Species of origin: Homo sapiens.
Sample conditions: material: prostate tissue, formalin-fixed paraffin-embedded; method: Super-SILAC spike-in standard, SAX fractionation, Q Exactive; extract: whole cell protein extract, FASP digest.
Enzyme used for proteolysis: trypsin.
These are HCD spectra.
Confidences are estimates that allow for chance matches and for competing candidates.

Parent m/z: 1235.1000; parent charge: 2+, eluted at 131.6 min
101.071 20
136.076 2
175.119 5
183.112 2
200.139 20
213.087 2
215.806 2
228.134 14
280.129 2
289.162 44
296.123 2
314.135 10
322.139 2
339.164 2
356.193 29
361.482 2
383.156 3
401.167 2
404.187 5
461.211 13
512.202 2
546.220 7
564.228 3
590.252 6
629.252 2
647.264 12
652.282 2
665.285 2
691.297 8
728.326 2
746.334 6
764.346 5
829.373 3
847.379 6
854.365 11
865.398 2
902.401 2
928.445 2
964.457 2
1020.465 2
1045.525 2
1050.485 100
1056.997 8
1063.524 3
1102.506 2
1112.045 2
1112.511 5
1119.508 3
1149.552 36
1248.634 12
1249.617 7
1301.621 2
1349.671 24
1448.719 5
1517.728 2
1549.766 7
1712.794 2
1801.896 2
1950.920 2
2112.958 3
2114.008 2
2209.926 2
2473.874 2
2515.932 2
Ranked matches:
1. NLQPDTSYTVTVVPVYTEGDGGR picked at isotope +1 - 0.90
Modifications: none; Formula: C107H166N28O39; Share of listed intensity explained: 80%; Order taken from the database: N1-L2, P4-Y8, P14-V15
Peak identities: y10 1050.485, y3 289.162, y11 1149.552, b3 356.193, y13 1349.671, Q immonium 101.071, a2 200.139, b2 228.134, y5 461.211, y12 1248.634, y8 854.365, internal PDT 314.135, y7 691.297, y20²⁺ 1056.997, y15 1549.766, y6 590.252, y1 175.119, y21-NH3²⁺ 1112.511, y14 1448.719, y4 404.187, internal PDTSY 564.228, b10-NH3 1102.506, y21-H2O²⁺ 1112.045, internal PD 213.087, b8-NH3 902.401, b3-NH3 339.164, internal PDTS 401.167, b9 1020.465, internal PDT-H2O 296.123, b12-H2O 1301.621, Y immonium 136.076